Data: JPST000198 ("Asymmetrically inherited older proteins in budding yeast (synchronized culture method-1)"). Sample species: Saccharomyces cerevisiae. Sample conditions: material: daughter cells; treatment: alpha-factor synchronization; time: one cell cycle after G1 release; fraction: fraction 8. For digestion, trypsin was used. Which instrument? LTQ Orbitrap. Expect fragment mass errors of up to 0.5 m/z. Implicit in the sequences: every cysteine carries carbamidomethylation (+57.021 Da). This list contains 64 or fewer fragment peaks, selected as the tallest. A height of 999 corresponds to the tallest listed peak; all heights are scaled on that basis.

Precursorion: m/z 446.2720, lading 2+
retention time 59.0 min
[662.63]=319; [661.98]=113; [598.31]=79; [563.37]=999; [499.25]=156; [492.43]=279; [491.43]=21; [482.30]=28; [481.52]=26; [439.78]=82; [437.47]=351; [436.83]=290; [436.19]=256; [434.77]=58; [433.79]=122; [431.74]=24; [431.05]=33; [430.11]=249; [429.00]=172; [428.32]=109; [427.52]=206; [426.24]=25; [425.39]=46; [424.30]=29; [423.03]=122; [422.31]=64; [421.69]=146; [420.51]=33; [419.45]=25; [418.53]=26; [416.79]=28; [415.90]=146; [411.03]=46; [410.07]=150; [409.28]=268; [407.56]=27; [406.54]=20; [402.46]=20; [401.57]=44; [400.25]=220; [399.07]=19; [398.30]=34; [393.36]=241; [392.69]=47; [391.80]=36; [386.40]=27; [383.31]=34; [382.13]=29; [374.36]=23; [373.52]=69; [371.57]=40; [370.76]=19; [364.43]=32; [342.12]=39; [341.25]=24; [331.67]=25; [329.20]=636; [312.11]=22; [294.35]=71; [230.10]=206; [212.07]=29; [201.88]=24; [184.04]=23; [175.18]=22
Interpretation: NDVAVVLR[Label:13C(6)]
ID confidence: confident, 99%
Modifications: a heavy SILAC label on R8; Formula: C32[13C]6H68N12O12; Calculated mass: 890.5281 Da; Error: +1.5 ppm; Backbone bonds with an ion: 5 of 7; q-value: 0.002; Taxon: Saccharomyces cerevisiae; Residues the ladder does not order: N1-D2, L7-R8
Peak labels:
212.07,b2-H2O
230.10,b2
294.35,y2
312.11,b3-NH3
329.20,b3
382.13,b4-H2O
393.36,y3
400.25,b4
437.47,prec-H2O^2
482.30,b5-NH3
492.43,y4
499.25,b5
563.37,y5
598.31,b6
662.63,y6